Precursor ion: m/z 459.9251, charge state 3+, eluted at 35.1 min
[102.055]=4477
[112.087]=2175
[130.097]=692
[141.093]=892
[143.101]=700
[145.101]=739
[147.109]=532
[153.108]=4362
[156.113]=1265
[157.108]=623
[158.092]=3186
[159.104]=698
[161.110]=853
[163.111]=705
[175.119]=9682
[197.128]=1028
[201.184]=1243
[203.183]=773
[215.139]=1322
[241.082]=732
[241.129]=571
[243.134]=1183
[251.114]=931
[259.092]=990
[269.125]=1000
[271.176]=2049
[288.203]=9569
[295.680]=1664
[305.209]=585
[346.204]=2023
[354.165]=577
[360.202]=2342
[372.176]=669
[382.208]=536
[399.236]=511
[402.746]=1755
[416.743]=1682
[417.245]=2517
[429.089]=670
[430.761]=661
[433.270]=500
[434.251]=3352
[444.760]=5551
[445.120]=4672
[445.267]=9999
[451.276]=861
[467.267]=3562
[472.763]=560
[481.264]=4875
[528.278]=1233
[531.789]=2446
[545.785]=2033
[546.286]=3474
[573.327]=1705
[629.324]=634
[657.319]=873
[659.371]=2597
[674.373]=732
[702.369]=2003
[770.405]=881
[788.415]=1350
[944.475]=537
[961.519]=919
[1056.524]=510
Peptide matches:
  [+304.2054]-ERELEEIR - 80%
  [+304.2054]-ERELEELR - 20%
Leucine and isoleucine cannot be told apart here.
Measured neutral mass: 1376.753 Da
Ion assignments (first sequence):
175.119 y_1 +R
288.203 y_2 +I
417.245 y_3 +E
546.286 y_4 +E
659.371 y_5 +L
788.415 y_6 +E
472.763 y_7²⁺ +R
434.251 b_1 +[+304.2054]-E
295.680 b_2²⁺ +R
360.202 b_3²⁺ +E
416.743 b_4²⁺ +L
961.519 b_5 +E
481.264 b_5²⁺
545.785 b_6²⁺ +E
157.108 y_1-H2O
158.092 y_1-NH3
271.176 y_2-NH3
399.236 y_3-H2O
528.278 y_4-H2O
770.405 y_6-H2O
573.327 b_2-NH3
702.369 b_3-NH3
215.139 internal EL-CO
241.082 internal EE-H2O
243.134 internal EL
259.092 internal EE
354.165 internal ELE-H2O
372.176 internal ELE
102.055 Imm-E
112.087 Imm-R-NH3
305.209 intact tag

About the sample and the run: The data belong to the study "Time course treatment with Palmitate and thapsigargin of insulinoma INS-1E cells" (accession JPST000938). The sample was obtained from Rattus rattus. Experimental condition: material: INS-1E insulinoma cells; strain: INS-1E. The enzyme used for digestion was trypsin. Which instrument and fragmentation? LTQ Orbitrap Velos and HCD.